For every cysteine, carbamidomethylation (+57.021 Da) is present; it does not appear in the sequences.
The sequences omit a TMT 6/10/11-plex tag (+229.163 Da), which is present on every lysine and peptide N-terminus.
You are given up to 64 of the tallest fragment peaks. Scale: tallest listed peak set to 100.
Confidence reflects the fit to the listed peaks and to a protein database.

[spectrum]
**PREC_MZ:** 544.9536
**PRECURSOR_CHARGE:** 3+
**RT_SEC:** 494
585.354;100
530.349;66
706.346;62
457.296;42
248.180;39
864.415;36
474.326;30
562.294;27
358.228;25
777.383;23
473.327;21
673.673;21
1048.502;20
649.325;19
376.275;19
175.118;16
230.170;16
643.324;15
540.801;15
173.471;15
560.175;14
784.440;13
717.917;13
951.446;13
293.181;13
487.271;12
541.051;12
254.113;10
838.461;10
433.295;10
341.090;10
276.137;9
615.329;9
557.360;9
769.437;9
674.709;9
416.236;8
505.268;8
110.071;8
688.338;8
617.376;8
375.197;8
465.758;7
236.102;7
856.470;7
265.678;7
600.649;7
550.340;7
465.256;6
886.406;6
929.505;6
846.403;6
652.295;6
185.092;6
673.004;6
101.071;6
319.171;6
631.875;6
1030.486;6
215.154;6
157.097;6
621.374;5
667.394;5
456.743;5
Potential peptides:
  QVQPSSAGSGSVSGR: 0.99
Formula: C63[13C]4H114N21[15N]O25 | Theoretical neutral mass: 1631.8430 Da | Precursor error: -2.5 ppm | Share of listed intensity explained: 49% | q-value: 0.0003 | Protein's organism: Chaetomium thermophilum | Observed mass: 1631.839 Da | Order not shown by the fragments: S11-V12, S13-G14
Peak assignments: 585.354 b3, 706.346 y8, 457.296 b2, 864.415 y10, 562.294 y6, 358.228 b1, 777.383 y9, 1048.502 y12, 649.325 y7, 175.118 y1, 230.170 tag ion, 951.446 y11, 838.461 b6-H2O, 557.360 a3, 769.437 b5, 505.268 y5, 688.338 y8-H2O, 856.470 b6, 846.403 y10-H2O, 185.092 internal-PS, 101.071 imm(Q), 319.171 y3, 1030.486 y12-H2O, 157.097 internal-PS-CO

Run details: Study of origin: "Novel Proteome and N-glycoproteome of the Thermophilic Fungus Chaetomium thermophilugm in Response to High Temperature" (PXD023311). The sample was prepared from Thermochaetoides thermophila. Recorded for this sample: strain: CGMCC 3.17990; material: mycelium; medium: CCM medium; time: 3 days growth; temperature: 30, 50 and 55 °C mixed in one TMT set; fraction: 7. The proteins underwent trypsin digestion. Acquisition details: instrument Q Exactive Plus, fragmentation HCD.